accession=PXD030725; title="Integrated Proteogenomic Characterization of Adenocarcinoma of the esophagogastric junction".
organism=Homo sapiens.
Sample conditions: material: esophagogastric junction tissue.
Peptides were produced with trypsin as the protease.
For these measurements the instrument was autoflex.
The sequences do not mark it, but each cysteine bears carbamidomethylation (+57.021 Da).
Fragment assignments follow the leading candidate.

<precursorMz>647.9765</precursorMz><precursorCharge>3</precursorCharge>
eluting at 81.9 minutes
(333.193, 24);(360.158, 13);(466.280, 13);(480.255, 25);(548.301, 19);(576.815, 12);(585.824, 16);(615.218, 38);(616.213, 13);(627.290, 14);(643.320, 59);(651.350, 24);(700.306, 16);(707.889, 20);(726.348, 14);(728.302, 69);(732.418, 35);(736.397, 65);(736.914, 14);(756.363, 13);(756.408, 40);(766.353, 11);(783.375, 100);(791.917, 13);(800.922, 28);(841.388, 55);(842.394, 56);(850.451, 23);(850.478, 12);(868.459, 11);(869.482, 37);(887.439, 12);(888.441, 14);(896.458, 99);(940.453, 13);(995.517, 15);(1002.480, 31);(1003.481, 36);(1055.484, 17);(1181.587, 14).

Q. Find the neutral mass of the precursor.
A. Multiplying (m/z − 1.00728) by 3 gives a neutral mass of 1940.908 Da.

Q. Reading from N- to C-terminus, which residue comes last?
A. That is lysine (K).

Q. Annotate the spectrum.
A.
* 333.19 = y2 +WK
* 480.26 = y3 +F
* 643.32 = y4 +Y
* 756.41 = y5 +I
* 887.44 = y6 +M
* 1002.48 = y7 +D
* 615.22 = b5
* 728.30 = b6 +L
* 841.39 = b7 +L
* 940.45 = b8 +V
* 1055.48 = b9 +D
* 700.31 = a6
* 360.16 = internal DMI
* 842.39 = b7 isotope
* 1003.48 = y7 isotope

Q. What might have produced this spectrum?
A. STCHELLVDMIYFWK, probability 99%

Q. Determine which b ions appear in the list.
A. b5, b6, b7, b8 and b9.

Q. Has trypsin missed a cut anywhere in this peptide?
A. There are none.